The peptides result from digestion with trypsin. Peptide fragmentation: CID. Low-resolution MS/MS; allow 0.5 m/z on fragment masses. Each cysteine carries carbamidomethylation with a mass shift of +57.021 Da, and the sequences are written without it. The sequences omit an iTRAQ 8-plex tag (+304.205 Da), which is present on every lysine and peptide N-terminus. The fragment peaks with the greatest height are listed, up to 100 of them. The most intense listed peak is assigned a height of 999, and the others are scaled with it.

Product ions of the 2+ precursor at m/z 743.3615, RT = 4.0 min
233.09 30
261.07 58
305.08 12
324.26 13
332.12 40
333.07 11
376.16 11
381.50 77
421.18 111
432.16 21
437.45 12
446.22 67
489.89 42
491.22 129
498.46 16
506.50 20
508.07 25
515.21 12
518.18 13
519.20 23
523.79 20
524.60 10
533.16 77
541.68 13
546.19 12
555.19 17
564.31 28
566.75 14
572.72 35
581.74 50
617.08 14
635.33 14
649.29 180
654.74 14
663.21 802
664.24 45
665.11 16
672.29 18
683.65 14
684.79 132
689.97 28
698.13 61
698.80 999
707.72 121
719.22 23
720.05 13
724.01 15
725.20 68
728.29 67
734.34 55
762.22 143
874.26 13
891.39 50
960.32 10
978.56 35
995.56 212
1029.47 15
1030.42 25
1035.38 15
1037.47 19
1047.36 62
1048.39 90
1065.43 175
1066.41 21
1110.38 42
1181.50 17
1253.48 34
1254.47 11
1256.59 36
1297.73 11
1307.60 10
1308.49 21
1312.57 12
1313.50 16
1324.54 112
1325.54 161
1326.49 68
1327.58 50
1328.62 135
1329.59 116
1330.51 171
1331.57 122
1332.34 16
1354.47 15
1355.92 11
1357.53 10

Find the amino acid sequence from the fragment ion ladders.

For precursor m/z 743.3615 and charge 2+: neutral mass 1484.708 Da.

With water plus a proton (19.018) as the starting point, the y ladder from the C-terminus reads:
y(n) 421.18: +402.16 = a gap that this step does not resolve
y(n) 508.07: +86.89 = S
y(n) 995.56: +487.49 = a gap that this step does not resolve
y(n) 1110.38: +114.82 = D
MH+ exceeds the last y ion by 375.34, corresponding to A with the terminal +304.21

b series from the N-terminal end, starting value H+ (1.007):
b(n) 491.22: +490.21 = a gap, perhaps W, or A + D, or E + G, or S + V, after taking off the terminal +304.21
b(n) 762.22: +271.00 = a gap, perhaps D + R
b(n) 891.39: +129.17 = E
b(n) 978.56: +87.17 = S
b(n) 1065.43: +86.87 = S
b(n) 1325.54: +260.11 = a gap, perhaps E + M, or F + L/I, or L/I + M(+15.99), or P + Y
Between the last b ion and the whole peptide (MH+ - H2O): 142.17 = maybe A + A

Partial sequence: AD[271.00 Da]ESS[260.11 Da][142.17 Da].

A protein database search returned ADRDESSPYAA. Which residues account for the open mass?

271.00: RD, 271.128 by calculation
260.11: PY, 260.116 by calculation
142.17: AA, 142.074 by calculation
The whole peptide comes to 1484.705 Da, against 1484.708 measured.

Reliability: firm
Interpreted peaks:
421.18 → y4
508.07 → y5
995.56 → y9
1110.38 → y10
491.22 → b2
762.22 → b4
891.39 → b5
978.56 → b6
1065.43 → b7
533.16 → b7²⁺
581.74 → b8²⁺
1325.54 → b9
663.21 → b9²⁺
698.80 → b10²⁺
1047.36 → b7-H2O
1048.39 → b7-NH3
1308.49 → b9-NH3
1066.41 → b7 M+1
1326.49 → b9 M+1